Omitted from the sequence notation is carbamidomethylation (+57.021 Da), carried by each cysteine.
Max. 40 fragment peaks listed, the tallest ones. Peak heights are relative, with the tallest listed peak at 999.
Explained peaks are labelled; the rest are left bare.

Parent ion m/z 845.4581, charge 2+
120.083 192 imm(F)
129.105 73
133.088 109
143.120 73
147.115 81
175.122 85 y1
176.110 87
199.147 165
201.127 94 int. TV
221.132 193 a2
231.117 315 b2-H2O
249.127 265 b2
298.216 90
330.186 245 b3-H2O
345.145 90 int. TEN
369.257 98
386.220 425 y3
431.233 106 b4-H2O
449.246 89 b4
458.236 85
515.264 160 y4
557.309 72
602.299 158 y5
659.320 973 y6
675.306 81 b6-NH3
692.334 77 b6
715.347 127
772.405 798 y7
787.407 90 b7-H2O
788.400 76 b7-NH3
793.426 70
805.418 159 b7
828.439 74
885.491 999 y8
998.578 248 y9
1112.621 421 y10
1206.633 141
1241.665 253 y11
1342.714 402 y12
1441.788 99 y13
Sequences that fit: {"FTVTENIILGSEPNR": 0.99}
Modified residues: none
Mass error: +16.7 ppm
Explained intensity: 84%
Backbone bonds with an ion: 12 of 14
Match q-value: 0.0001
Observed mass: 1688.902 Da
Order not fixed by the main ion series: F1-T2, P13-N14

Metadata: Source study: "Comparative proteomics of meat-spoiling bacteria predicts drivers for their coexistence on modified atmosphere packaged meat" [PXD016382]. Enzyme: trypsin. Setup: Q Exactive HF-X, HCD.